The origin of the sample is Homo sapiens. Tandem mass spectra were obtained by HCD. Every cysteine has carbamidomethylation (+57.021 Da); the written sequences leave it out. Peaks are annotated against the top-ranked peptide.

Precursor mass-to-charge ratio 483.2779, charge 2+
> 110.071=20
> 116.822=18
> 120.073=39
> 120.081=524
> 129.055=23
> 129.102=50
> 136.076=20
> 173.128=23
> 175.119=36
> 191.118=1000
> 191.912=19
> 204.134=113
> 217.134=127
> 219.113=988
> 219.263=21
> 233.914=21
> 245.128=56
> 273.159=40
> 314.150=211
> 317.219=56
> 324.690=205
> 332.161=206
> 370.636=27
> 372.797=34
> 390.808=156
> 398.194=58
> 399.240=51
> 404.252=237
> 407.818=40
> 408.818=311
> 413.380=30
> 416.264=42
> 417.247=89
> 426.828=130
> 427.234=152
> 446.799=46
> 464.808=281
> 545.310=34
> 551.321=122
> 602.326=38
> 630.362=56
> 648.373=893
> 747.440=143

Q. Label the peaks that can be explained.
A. [(204.134, "y2 +GK"), (317.219, "y3 +I"), (404.252, "y4 +S"), (551.321, "y5 +F"), (648.373, "y6 +P"), (324.690, "y6²⁺"), (747.440, "y7 +V"), (219.113, "b2 +AF"), (129.102, "y1-H2O"), (630.362, "y6-H2O"), (191.118, "a2"), (217.134, "int(PF-CO)"), (245.128, "int(PF)"), (314.150, "int(PFS-H2O)"), (332.161, "int(PFS)"), (120.081, "imm F")]

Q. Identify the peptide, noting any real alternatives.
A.
* AFVPFSIGK | 0.99

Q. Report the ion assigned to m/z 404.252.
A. m/z 404.252 is assigned as y4, that is, the last 4 residues (SIGK), charge 1+.